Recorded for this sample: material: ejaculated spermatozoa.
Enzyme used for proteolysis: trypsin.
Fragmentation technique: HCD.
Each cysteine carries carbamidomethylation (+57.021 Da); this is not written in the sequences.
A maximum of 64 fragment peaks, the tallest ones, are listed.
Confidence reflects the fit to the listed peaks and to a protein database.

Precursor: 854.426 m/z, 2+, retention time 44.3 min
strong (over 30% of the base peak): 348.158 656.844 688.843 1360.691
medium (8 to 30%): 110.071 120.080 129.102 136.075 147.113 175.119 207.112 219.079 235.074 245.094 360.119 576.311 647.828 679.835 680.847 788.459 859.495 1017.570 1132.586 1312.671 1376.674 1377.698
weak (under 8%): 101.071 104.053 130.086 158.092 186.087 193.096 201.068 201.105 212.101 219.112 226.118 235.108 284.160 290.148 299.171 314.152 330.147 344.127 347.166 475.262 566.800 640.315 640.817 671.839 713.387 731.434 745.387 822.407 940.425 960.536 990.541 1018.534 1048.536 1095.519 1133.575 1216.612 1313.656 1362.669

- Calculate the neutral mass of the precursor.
  It is 1706.837 Da, since (m/z − 1.00728) × 2 gives that value.

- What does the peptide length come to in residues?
  Residue count: 16.

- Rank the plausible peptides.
  MSIPM[Oxidation]DGTAVITKGDR, 95%

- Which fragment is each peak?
  immonium M 104.053; y1-NH3 158.092; y1 175.119; b2-H2O 201.068; b2 219.079; int(PM[Oxidation]) 245.094; y2 290.148; b3-H2O 314.152; y3 347.166; int(PM[Oxidation]D) 360.119; y4 475.262; y11²⁺ 566.800; y5 576.311; y12²⁺ 640.315; y12²⁺ M+1 640.817; y13-CH4SO²⁺ 656.844; y13-H2O²⁺ 679.835; y13²⁺ 688.843; y14-CH4SO²⁺ 713.387; y14²⁺ 745.387; y7 788.459; y8 859.495; y9 960.536; y10 1017.570; y11 1132.586; y13 1376.674

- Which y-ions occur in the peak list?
  y1, y2, y3, y4, y5, y7, y8, y9, y10, y11, y12, y13 and y14.